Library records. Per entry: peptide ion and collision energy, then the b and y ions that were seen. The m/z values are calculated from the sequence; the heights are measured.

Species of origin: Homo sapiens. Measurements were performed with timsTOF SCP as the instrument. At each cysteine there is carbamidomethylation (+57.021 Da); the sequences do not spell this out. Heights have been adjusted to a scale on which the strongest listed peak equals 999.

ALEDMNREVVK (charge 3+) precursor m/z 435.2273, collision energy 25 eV
345.250=333 = y3+;
438.242=710 = y7++;
495.755=594 = y8++;
560.277=871 = y9++;
616.819=999 = y10++;
630.393=799 = y5+;
674.281=411 = b6+;
744.436=450 = y6+;
875.477=244 = y7+;
990.504=250 = y8+

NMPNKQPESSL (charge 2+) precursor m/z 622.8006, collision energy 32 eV
435.209=778 = y4+;
532.261=496 = y5+;
660.320=602 = y6+;
713.340=511 = b6+;
939.435=236 = b8+;
999.511=610 = y9+;
1026.467=999 = b9+

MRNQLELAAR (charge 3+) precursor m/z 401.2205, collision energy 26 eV
400.735=92 = y7++;
402.192=846 = b3+;
430.277=846 = y4+;
514.271=418 = b9++;
530.250=714 = b4+;
559.320=673 = y5+;
643.334=999 = b5+;
672.404=92 = y6+;
772.377=367 = b6+